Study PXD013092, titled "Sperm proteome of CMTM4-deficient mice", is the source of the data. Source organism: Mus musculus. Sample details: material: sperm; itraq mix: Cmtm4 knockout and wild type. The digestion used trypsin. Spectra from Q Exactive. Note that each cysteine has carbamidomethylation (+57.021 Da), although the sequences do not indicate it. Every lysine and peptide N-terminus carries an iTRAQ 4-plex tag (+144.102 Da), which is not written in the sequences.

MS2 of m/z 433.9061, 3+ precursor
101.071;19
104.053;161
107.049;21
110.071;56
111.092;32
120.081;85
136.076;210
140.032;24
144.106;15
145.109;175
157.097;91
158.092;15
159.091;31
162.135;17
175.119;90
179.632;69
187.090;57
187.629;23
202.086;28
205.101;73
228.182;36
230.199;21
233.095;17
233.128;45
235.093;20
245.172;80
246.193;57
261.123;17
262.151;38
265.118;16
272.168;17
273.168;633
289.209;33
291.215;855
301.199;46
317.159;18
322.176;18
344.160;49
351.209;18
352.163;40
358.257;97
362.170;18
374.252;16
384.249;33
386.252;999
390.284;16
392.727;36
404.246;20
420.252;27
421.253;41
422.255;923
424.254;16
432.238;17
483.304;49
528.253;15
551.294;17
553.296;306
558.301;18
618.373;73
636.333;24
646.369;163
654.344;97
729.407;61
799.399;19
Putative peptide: QIPYTMMK, 99%
Bond coverage: 7 of 7
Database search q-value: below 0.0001
From protein: Solute carrier family 25 member 3 (Slc25a3, Q8VEM8)
Residues: 222-229
Measured neutral mass: 1298.696 Da
Fragment annotation: y1 at 291.215; y2 at 422.255; y3 at 553.296; y4 at 654.344; b1 at 273.168; b2 at 386.252; b3 at 483.304; b4 at 646.369; y2-H2O at 404.246; y4-H2O at 636.333; y5-H2O at 799.399; b5-H2O at 729.407; a1 at 245.172; a2 at 358.257; a4 at 618.373; internal TM-CO at 205.101; internal TM at 233.095; internal PY-CO at 233.128; internal PY at 261.123; internal YT at 265.118; internal PYT-H2O at 344.160; internal PYT at 362.170; Imm-Q at 101.071; Imm-M at 104.053; Imm-Y at 136.076; tag ion at 145.109